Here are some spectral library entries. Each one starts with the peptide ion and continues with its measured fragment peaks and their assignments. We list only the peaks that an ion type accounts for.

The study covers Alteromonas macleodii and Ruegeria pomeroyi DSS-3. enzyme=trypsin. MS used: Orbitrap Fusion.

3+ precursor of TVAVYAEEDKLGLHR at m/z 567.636
```
171.112; 9 VA internal
173.128; 100 a2
175.118; 14 y1
201.087; 4 AE internal
201.123; 34 b2
207.112; 9 YA-CO internal
216.133; 2 DK-CO internal
235.107; 8 YA internal
235.143; 4 VY-CO internal
244.129; 2 DK internal
263.138; 3 VY internal
272.160; 14 b3
312.177; 7 y2
330.129; 1 AEE internal
334.175; 10 AVY internal
362.233; 1 y6++
364.148; 4 YAE internal
405.212; 3 AVYA internal
419.747; 1 y7++
425.261; 3 y3
445.155; 1 AEED internal
475.265; 2 y8-H2O++
482.282; 19 y4
484.271; 2 y8++
539.785; 3 y9-H2O++
548.789; 6 y9++
584.308; 13 y10++
595.366; 14 y5
656.835; 2 y11-H2O++
657.332; 3 y11-NH3++
665.839; 28 y11++
715.373; 8 y12++
723.460; 13 y6
741.884; 2 y13-H2O++
750.892; 25 y13++
838.488; 11 y7
967.529; 12 y8
1078.564; 2 y9-H2O
1096.572; 13 y9
1167.609; 13 y10
1330.671; 9 y11
```
How sure: almost certain, 99%

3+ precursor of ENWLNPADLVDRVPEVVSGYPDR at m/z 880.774
```
159.092; 84 immonium W
175.119; 27 y1
185.092; 6 PD-CO internal
213.087; 20 PD internal
226.082; 16 b2-H2O
227.102; 13 PE internal
244.092; 42 b2
284.124; 22 PAD internal
370.170; 8 y3-NH3
387.198; 6 y3
412.160; 26 b3-H2O
414.213; 7 NWL internal
430.173; 26 b3
525.247; 6 b4-H2O
687.363; 25 y12++
694.311; 10 y6
753.375; 6 b13-NH3++
793.382; 7 y7
850.955; 20 y15++
943.982; 6 y17++
944.492; 8 y17++ isotope
992.510; 100 y18++
1041.016; 8 y19-NH3++
1049.532; 56 y19++
1106.072; 28 y20++
1118.548; 25 y10
1199.124; 9 y21++
1199.616; 17 y11-H2O
```
How sure: almost certain, 99%

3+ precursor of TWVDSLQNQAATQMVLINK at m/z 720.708
```
159.091; 11 immonium W
244.131; 10 y2-NH3
260.139; 84 a2
261.157; 51 y2
288.134; 100 b2
302.133; 8 VDS internal
314.146; 7 NQA internal
344.200; 7 MVL internal
374.239; 28 y3
387.202; 11 b3
487.323; 36 y4
502.229; 7 b4
586.393; 18 y5
589.258; 10 b5
674.349; 6 a6
684.335; 9 b6-H2O
702.344; 8 b6
717.432; 20 y6
830.403; 11 b7
845.492; 8 y7
946.539; 24 y8
1017.579; 26 y9
1088.612; 16 y10
```
How sure: almost certain, 99%